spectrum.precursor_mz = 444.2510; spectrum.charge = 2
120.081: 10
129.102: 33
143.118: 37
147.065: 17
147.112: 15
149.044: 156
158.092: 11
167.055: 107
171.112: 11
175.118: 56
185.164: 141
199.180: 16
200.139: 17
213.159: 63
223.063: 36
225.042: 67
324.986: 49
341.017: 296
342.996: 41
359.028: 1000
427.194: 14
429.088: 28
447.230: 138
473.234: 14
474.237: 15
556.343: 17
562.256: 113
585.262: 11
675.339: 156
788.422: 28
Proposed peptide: VLLDGGASR [0.99]
Error: +0.2 ppm
Share of listed intensity explained: 26%
Cleavages seen: 5 of 8
Residues the ladder does not order: G5-S8
Ion assignments: 175.118: y1; 447.230: y5; 562.256: y6; 675.339: y7; 788.422: y8; 213.159: b2; 158.092: y1-NH3; 185.164: a2

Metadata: organism=Arabidopsis thaliana. Experimental condition: genotype: PRR9:PRR9-GFP transgenic; material: seedlings; treatment: blue light 40 µmol m-2 s-1; time: 5 h blue light from ZT0 (ZT5); medium: MS medium with 3% sucrose; extract: GFP-Trap immunoprecipitation of PRR9-GFP, on-bead trypsin digest. enzyme=trypsin. Precursors were fragmented using HCD; instrument: Orbitrap Fusion Lumos.